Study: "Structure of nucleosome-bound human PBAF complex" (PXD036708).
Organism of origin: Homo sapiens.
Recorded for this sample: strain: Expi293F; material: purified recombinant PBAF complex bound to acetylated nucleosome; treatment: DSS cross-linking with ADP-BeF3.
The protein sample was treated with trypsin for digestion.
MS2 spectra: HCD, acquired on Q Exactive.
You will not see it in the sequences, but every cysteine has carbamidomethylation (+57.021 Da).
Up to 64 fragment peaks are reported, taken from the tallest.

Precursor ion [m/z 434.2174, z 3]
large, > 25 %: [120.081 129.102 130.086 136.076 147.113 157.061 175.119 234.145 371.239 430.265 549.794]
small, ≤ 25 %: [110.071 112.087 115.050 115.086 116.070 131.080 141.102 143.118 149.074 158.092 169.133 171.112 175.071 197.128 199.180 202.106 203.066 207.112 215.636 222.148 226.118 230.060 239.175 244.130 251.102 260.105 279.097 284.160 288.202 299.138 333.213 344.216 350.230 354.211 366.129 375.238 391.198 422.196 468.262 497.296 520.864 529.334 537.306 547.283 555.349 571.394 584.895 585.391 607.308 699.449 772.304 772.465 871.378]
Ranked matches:
- SDYYN(+0.98)KVPVSK, probability 0.98
Modified residues: deamidation on N5; Precursor mass error: -3.3 ppm; From protein: Protein polybromo-1 (PBRM1, Q86U86); Position in protein: 1020-1030; Protein's organism: Homo sapiens; Residues the ladder does not order: Y4-K6
What each peak is:
- 129.102: y1-18
- 130.086: y1-17
- 136.076: imm Y
- 147.113: y1
- 169.133: int(VP-28)
- 175.071: a2
- 197.128: int(VP)
- 203.066: b2
- 215.636: y4^2+
- 234.145: y2
- 244.130: int(N(+0.98)K)
- 251.102: int(DY-28)
- 279.097: int(DY)
- 284.160: int(PVS)
- 333.213: y3
- 366.129: b3
- 430.265: y4
- 468.262: y8^2+
- 529.334: y5
- 549.794: y9^2+
- 607.308: y10^2+
- 871.378: b7